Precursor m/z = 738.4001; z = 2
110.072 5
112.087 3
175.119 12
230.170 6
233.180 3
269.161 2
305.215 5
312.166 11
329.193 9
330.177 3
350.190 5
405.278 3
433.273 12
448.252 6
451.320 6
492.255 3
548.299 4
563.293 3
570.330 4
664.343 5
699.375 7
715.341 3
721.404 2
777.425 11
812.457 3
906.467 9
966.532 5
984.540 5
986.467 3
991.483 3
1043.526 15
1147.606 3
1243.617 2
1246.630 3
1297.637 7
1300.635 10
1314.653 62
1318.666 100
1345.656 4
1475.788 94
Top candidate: [TMTpro]-QHEITAYPGR
Reliability: high
Elemental formula: C59[13C]7H103N17[15N]2O19
Calculated mass: 1474.7853 Da
Error: +0.2 ppm
Backbone bonds with an ion: 8 of 9
Peak labels: imm(H) at 110.07; imm(R-17) at 112.09; y1 at 175.12; intact tag at 305.22; y3-17 at 312.17; y3 at 329.19; a1 at 405.28; b1 at 433.27; b5-18^2+ at 448.25; y4 at 492.26; y5 at 563.29; b2 at 570.33; y6 at 664.34; b3 at 699.38; y7 at 777.43; b4 at 812.46; y8 at 906.47; b6-18 at 966.53; b6 at 984.54; y9 at 1043.53; b7 at 1147.61; parent at 1475.79

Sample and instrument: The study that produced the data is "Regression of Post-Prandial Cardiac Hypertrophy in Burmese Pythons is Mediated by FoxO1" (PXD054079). Derived from Python bivittatus. Enzymatic digestion was performed using trypsin. Analysis was carried out on Q Exactive HF-X. Fragment peaks have been charge-reduced to 1+ wherever their charge could be determined.